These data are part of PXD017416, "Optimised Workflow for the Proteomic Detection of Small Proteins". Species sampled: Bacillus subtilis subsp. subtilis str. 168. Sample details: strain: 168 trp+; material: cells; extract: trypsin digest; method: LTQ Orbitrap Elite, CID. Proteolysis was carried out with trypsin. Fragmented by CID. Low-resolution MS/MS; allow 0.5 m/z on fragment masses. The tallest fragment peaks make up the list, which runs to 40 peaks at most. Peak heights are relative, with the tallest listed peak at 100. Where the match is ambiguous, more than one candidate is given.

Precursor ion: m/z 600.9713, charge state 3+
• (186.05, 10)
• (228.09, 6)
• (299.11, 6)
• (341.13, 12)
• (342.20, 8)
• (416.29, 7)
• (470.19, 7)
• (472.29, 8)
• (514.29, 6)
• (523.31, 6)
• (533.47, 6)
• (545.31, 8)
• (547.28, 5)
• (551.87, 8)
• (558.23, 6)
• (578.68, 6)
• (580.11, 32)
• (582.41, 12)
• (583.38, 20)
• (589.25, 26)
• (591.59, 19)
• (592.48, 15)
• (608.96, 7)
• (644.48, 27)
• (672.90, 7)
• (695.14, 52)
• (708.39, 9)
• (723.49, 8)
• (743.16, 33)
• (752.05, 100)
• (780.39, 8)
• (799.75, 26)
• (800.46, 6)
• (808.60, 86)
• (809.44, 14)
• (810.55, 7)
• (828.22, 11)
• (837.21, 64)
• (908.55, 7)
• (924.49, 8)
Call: (cam)-AGLNTANGHVTYEAVAR (80%)
Identified fragments:
186.05 b2
228.09 y2-H2O
299.11 b3
416.29 y4
514.29 b5
523.31 y9++
545.31 y5
547.28 b11++
551.87 y10++
608.96 y11++
644.48 y12++
695.14 y13++
708.39 y6
752.05 y14++
808.60 y15++
837.21 y16++
908.55 y8